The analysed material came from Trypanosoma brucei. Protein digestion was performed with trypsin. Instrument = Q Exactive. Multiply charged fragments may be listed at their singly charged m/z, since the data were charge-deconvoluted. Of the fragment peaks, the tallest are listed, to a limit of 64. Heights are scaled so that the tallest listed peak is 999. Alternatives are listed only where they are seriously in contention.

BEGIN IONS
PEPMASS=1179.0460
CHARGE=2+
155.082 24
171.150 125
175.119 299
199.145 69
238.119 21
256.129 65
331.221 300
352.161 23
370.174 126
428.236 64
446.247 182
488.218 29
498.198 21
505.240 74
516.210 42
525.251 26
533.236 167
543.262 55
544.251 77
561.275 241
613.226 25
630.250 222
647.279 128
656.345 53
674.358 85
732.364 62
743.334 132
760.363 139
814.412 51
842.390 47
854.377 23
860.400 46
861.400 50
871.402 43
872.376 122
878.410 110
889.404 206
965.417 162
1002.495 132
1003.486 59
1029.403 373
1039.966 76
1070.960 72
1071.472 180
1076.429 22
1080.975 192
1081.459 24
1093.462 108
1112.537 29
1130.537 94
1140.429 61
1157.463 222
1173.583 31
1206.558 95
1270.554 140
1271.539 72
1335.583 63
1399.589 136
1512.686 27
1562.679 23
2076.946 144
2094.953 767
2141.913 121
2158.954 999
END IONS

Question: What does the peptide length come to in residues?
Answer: The peptide has 20 residues.

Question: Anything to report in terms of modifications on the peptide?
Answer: Yes, list trioxidation on C13 and oxidation on M15.

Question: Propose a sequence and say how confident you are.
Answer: VVPGTNYNLEIQC[Trioxidation]GM[Oxidation]IDDRR - 0.90

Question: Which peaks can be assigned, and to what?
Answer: PG internal (155.082), a2 (171.150), y1 (175.119), b2 (199.145), PGT-18 internal (238.119), PGT internal (256.129), y2 (331.221), PGTN internal (370.174), y3-18 (428.236), y3 (446.247), NYNL internal (505.240), PGTNY internal (533.236), y4-18 (543.262), y4-17 (544.251), y4 (561.275), PGTNYN internal (647.279), y5-18 (656.345), y5 (674.358), y7-18 (860.400), y7-17 (861.400), y7 (878.410), y8-64 (965.417), y8 (1029.403), y18-17(2+) (1071.472), y9 (1157.463), y10-64 (1206.558), y10 (1270.554), y11 (1399.589), y12 (1512.686), y18-64 (2094.953), y18-17 (2141.913), y18 (2158.954)

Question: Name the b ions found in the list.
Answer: b2.